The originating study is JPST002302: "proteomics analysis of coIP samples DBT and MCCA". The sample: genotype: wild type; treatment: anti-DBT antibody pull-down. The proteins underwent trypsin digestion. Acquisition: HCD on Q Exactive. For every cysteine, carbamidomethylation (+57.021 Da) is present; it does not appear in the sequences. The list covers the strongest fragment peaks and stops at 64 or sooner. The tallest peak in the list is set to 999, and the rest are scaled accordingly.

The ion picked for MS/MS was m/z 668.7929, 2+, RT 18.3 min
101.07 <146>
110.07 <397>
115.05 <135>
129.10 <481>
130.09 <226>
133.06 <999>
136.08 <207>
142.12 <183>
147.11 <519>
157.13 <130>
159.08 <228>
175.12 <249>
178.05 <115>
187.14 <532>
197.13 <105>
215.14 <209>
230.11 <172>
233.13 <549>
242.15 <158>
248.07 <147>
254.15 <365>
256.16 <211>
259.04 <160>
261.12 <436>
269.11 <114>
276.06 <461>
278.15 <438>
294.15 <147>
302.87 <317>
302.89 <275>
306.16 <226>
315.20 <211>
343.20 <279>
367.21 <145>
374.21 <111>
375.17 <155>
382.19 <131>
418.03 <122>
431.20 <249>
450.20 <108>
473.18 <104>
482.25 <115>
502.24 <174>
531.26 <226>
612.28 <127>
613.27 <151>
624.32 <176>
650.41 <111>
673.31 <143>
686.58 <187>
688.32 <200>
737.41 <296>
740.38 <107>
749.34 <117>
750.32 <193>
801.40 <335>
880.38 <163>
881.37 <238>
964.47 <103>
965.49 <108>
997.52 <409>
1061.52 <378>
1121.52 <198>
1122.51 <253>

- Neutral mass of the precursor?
  Computed: 1335.571 Da. Method: (m/z − 1.00728) × 2.

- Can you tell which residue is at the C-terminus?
  It is lysine (K).

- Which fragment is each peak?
  147.11 is y1 +K, 294.15 is y2 +M[+15.9949], 431.20 is y3 +H, 502.24 is y4 +A, 688.32 is y5 +W, 801.40 is y6 +L, 964.47 is y7 +Y, 1061.52 is y8 +P, 531.26 is y8 2+, 276.06 is b2 +DC, 129.10 is y1-H2O, 130.09 is y1-NH3, 367.21 is y3-CH4SO, 624.32 is y5-CH4SO, 737.41 is y6-CH4SO, 997.52 is y8-CH4SO, 248.07 is a2, 374.21 is int(PYL), 110.07 is imm(H), 136.08 is imm(Y)

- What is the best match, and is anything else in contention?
  DCPYLWAHM[+15.9949]K - probable / DCPYLWAH[+15.9949]MK - unlikely

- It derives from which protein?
  Glycogen debranching enzyme (Agl, F8VPN4), residues 501 to 510.

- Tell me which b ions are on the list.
  b2.

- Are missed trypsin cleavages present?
  No, none.